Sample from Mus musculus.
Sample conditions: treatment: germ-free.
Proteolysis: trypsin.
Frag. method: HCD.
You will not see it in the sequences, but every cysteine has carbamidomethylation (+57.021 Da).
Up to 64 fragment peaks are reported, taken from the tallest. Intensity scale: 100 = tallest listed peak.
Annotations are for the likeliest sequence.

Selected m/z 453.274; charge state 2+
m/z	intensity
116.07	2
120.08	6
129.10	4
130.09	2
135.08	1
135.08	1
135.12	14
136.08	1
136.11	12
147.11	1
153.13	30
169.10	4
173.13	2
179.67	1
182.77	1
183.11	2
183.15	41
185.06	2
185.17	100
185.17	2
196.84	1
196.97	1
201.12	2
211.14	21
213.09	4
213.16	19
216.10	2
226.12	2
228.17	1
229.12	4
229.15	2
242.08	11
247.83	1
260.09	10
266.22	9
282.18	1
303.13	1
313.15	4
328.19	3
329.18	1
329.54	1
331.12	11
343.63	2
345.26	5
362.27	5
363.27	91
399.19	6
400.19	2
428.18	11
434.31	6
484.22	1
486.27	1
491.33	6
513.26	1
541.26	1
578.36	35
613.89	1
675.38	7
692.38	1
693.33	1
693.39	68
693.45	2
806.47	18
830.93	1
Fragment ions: a2 at 185.17, y3 at 363.27, y7 at 693.39, int. PI-28 at 183.15, y6 at 578.36, y1 at 153.13, int. PI at 211.14, b2 at 213.16, y8 at 806.47, y1-18 at 135.12, y1-17 at 136.11, int. DSGA at 331.12, int. DSG-18 at 242.08, int. DSG at 260.09, y2 at 266.22, y7-18 at 675.38, y5 at 491.33, y4 at 434.31, y3-18 at 345.26, int. SGAP at 313.15, int. LD at 229.12, int. AP at 169.10, b3 at 328.19, int. SGA at 216.10, int. GAP at 226.12, int. LD-28 at 201.12, int. API at 282.18
Top hit: VLDSGAPIK(+6.02) (confidence 99%)
Modifications: a heavy SILAC label on K9 | Calculated monoisotopic mass: 904.5325 Da | Matched intensity: 87% | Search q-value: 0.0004 | Species: Mus musculus | Measured neutral mass: 904.533 Da